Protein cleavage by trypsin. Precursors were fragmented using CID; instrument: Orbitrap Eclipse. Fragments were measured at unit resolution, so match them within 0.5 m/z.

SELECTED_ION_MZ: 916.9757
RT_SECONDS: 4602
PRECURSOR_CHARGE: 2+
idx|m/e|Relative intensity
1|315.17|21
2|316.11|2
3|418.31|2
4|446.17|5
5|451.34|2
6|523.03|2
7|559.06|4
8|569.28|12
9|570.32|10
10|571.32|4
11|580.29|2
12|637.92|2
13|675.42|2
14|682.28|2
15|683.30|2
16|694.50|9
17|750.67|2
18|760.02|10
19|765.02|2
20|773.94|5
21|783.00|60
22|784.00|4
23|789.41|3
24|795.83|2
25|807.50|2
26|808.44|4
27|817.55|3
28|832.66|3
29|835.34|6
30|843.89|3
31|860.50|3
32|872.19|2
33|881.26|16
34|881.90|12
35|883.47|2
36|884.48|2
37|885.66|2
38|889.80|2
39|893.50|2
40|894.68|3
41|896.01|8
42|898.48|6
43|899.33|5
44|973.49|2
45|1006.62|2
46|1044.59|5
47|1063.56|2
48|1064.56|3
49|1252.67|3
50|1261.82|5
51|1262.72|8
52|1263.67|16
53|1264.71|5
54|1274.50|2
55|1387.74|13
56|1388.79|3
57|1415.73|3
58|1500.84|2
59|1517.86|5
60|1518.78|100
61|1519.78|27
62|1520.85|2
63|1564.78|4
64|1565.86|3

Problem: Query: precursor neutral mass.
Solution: 1831.937 Da, from (m/z − 1.00728) × 2.

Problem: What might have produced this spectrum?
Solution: (+304.21)-LEQGQAIDDLMPAQ 0.99

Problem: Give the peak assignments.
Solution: 1518.78: b11+; 1519.78: b11+ isotope; 315.17: y3+; 1387.74: b10+; 446.17: y4+; 1044.59: b7+; 1415.73: y13+; 860.50: b5+; 789.41: y7+; 1388.79: b10+ isotope; 418.31: b1+; 1500.84: b11-H2O+; 675.42: b3+

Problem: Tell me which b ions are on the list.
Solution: b1, b3, b5, b7, b10 and b11.

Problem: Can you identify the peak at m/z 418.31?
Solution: The peak at m/z 418.31 is assigned to b1+, which represents the first residue (L), charge 1+.

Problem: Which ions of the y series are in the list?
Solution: y3, y4, y7 and y13.